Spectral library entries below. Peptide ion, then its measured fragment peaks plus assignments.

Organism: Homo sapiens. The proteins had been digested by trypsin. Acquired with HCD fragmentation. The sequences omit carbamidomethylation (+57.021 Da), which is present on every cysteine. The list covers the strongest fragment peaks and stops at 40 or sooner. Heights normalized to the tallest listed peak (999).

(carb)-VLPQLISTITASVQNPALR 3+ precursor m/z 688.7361
143.08 870 b1
145.10 84
147.11 311
157.13 204 internal AL-CO
169.10 91 internal PA
175.12 369 y1
183.15 84 internal LP-CO
185.13 84 internal AL
187.11 97 internal SV
196.14 87
201.12 287 internal IS
211.14 77 internal LP
226.12 761 internal PQ
227.06 282
242.11 89
254.15 90
256.17 264 b2
325.29 99
339.20 663 internal LPQ
339.27 106
424.29 112
452.29 419 internal LPQL
456.29 427 y4
477.20 80
570.34 407 y5
622.36 98
637.36 79
640.37 117
681.37 105 y6-NH3
698.40 999 y6
753.44 91
797.46 376 y7
884.49 633 y8
955.53 275 y9
956.52 97
1056.59 461 y10
1169.66 78 y11
1259.97 77
1357.71 139
1358.74 77
Confidence in the match: 0.99

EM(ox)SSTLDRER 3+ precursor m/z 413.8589
167.08 198
175.12 196 y1
178.05 43
183.06 23
195.08 281
196.06 44
213.09 97 b2-CH4SO
221.10 20
230.64 140 y3(2+)
248.11 26
249.10 23
254.11 43
259.07 164 b2-H2O
266.12 26
309.83 67
312.18 52
344.69 79 y5(2+)
357.19 19
374.52 38
380.52 101
385.70 52
386.52 135
395.21 164 y6(2+)
398.70 24
404.21 57
425.26 43
438.73 318 y7(2+)
464.24 64
473.24 309 y8-H2O(2+)
482.25 999 y8(2+)
515.25 19
523.76 42
540.29 82
543.27 140
545.27 94
555.77 41 y9(2+)
558.26 72 y4-NH3
612.33 26
655.32 84
671.35 46 y5-NH3
Confidence in the match: 0.99

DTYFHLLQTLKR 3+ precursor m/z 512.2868
110.07 60 immonium H
111.04 58
120.08 82 immonium F
129.06 141
136.08 392 immonium Y
144.07 207
147.07 59
175.12 93 y1
189.09 490 a2
217.08 283 b2
284.01 33
285.14 99 internal FH
303.21 72 y2
311.26 140
362.14 158 b3-H2O
380.15 79 b3
385.90 51 y9(3+)
412.77 56
416.30 57 y3
436.29 140 y7(2+)
440.26 295 y10(3+)
448.20 63 internal YFH
467.94 31
473.94 157 y11(3+)
474.28 192 y11(3+) isotope
500.61 55
504.82 496 y8(2+)
506.28 536 prec-H2O(3+)
506.62 585 prec-NH3(3+)
517.35 223 y4
569.35 32 y9-H2O(2+)
578.36 688 y9(2+)
645.40 126 y5
650.88 70 y10-H2O(2+)
651.38 57 y10-NH3(2+)
659.89 999 y10(2+)
710.40 90 y11(2+)
758.49 143 y6
777.36 75 b6
871.57 144 y7
Confidence in the match: 0.99

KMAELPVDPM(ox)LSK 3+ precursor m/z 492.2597
120.08 28
129.10 80 y1-H2O
147.11 39 y1
169.13 134 internal PV-CO
197.13 57 internal PV
197.16 67
234.15 63 y2
245.10 85 internal PM(ox)
264.16 39 y5-CH4SO(2+)
296.16 145 y5(2+)
312.16 220 internal PVD
331.18 32 b3
332.13 53 internal MAE
335.68 50 b6(2+)
347.23 67 y3
358.18 47 internal PM(ox)L
360.12 39 internal DPM(ox)
419.74 33 y8-CH4SO(2+)
430.27 30 y4-CH4SO
442.21 44 b4-H2O
445.21 80 internal MAEL
451.74 135 y8(2+)
460.22 167 b4
494.26 41 y4
497.31 101
527.32 314 y5-CH4SO
545.31 79 a5
555.29 108 b5-H2O
573.31 999 b5
591.32 622 y5
642.35 138 y6-CH4SO
670.36 52 b6
688.33 32 y6-H2O
706.34 301 y6
741.42 41 y7-CH4SO
769.43 42 b7
805.41 121 y7
838.46 45 y8-CH4SO
884.45 33 b8
902.46 74 y8
Confidence in the match: 0.99

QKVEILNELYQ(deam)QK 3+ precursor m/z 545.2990
120.08 71
129.10 299 y1-H2O
136.08 343 immonium Y
147.11 169 y1
215.14 111
226.08 110 internal NE-H2O
229.12 112 internal VE
239.15 116 b2-H2O
240.13 272 b2-NH3
244.09 190 internal NE
257.16 279 b2
258.14 330 y2-NH3
275.17 381 y2
293.11 169 internal YQ(deam)
342.20 64 internal VEI
353.22 128
357.18 116 internal LNE
369.18 193
386.20 383 y3-H2O
404.22 178 y3
421.17 112 internal YQ(deam)Q
468.25 147 b4-NH3
469.25 160 b8-NH3(2+)
485.27 122 b4
553.33 217
567.28 999 y4
580.35 248 b5-H2O
581.33 452 b5-NH3
598.36 291 b5
599.36 142
680.36 563 y5
693.43 131 b6-H2O
694.41 74 b6-NH3
791.41 122
792.40 66
809.41 293 y6
906.43 158 y7-NH3
923.45 388 y7
937.50 67 b8-NH3
938.50 74 b8-NH3 isotope
Confidence in the match: 0.95